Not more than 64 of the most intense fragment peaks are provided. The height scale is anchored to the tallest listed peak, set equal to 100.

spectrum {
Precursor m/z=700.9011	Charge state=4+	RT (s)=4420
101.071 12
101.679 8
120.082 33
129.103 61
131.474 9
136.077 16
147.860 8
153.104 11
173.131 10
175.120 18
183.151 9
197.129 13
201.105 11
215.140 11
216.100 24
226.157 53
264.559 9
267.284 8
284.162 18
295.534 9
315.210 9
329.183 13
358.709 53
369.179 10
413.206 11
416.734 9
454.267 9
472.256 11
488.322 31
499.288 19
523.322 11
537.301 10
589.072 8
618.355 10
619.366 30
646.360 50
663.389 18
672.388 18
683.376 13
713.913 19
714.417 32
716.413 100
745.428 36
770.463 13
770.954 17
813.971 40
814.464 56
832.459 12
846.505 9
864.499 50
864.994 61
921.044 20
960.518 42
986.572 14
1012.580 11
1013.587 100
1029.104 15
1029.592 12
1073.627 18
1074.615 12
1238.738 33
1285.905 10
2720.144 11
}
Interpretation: KEQLFVSQLTSITSPKPSLPMSLLR (confidence 0.99)
Modified residues: none; Calculated monoisotopic mass: 2799.5568 Da; Precursor mass error: +6.6 ppm; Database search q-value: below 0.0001; Protein match: Small ribosomal subunit protein mS47 (EHD3, P28817); Position in protein: 392-416; Protein's organism: Saccharomyces cerevisiae; Neutral mass: 2799.575 Da; Order not fixed by the main ion series: K1-L4, P15-K16, P17-L19, S22-L24
Marked peaks: 175.12 y1 +R | 488.32 y4 +SLL | 619.37 y5 +M | 716.41 y6 +P | 358.71 y6++ | 1013.59 y9 +PSL | 1238.74 y11 +PK | 663.39 y12++ +S | 713.91 y13++ +T | 770.46 y14++ +I | 813.97 y15++ +S | 864.50 y16++ +T | 921.04 y17++ +L | 499.29 b4 | 646.36 b5 +F | 745.43 b6 +V | 832.46 b7 +S | 416.73 b7++ | 960.52 b8 +Q | 537.30 b9++ +L | 369.18 b3-NH3 | 472.26 b8-NH3++ | 197.13 internal LT-H2O | 215.14 internal LT | 216.10 internal SQ | 226.16 internal PK | 329.18 internal SQL | 101.07 imm. Q | 120.08 imm. F | 714.42 y13++ iso1 | 864.99 y16++ iso1

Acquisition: organism=Saccharomyces cerevisiae. Sample details: material: mitochondria; genotype: wild type; method: Orbitrap Exploris 480, DDA positive mode. Peptides were generated by digestion with trypsin. The method of fragmentation was HCD.